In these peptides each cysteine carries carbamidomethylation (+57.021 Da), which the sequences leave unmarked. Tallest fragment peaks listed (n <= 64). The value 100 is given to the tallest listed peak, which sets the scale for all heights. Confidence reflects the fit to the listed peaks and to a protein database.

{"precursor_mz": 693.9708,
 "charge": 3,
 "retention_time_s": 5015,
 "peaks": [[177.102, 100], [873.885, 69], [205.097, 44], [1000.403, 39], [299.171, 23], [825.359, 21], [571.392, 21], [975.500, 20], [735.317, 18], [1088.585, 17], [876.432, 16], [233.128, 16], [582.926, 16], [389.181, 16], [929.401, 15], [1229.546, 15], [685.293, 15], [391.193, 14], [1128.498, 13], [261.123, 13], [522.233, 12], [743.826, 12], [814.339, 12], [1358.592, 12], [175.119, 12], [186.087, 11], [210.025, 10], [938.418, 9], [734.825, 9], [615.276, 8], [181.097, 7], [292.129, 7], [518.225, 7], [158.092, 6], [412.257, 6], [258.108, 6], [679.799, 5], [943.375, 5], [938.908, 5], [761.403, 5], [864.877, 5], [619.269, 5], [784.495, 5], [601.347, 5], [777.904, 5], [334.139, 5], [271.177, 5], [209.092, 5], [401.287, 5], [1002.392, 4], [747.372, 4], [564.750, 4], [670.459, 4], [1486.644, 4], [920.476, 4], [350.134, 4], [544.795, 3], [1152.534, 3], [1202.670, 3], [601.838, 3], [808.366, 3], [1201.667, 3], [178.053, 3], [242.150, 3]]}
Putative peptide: GFEPYQETKGEEYMSER (prob. 99%)
Modified residues: none; Elemental formula: C90H130N22O33S; Calculated mass: 2078.8891 Da; Mass error: +0.7 ppm; Share of listed intensity explained: 71%; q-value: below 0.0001; Taxon: Pseudomonas aeruginosa; Neutral mass: 2078.891 Da; Stretches of unproven order: G1-F2, S15-E16
Fragment assignments:
175.12: y1
391.19: y3
522.23: y4
685.29: y5
814.34: y6
943.38: y7
1000.40: y8
1128.50: y9
564.75: y9²⁺
1229.55: y10
615.28: y10²⁺
1358.59: y11
679.80: y11²⁺
1486.64: y12
743.83: y12²⁺
825.36: y13²⁺
873.89: y14²⁺
582.93: y14³⁺
205.10: b2
334.14: b3
158.09: y1-NH3
734.83: y12-H2O²⁺
735.32: y12-NH3²⁺
864.88: y14-H2O²⁺
929.40: y15-H2O²⁺
177.10: a2
233.13: PY-CO internal
258.11: QE internal
261.12: PY internal
292.13: YQ internal
389.18: PYQ internal
518.23: EPYQ internal
619.27: PYQET internal

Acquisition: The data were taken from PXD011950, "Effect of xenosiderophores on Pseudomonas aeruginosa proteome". Source organism: Pseudomonas aeruginosa PAO1. Sample details: strain: PAO1; material: cell lysate; medium: iron-starvation medium. Digestion enzyme: trypsin. Measured on Q Exactive.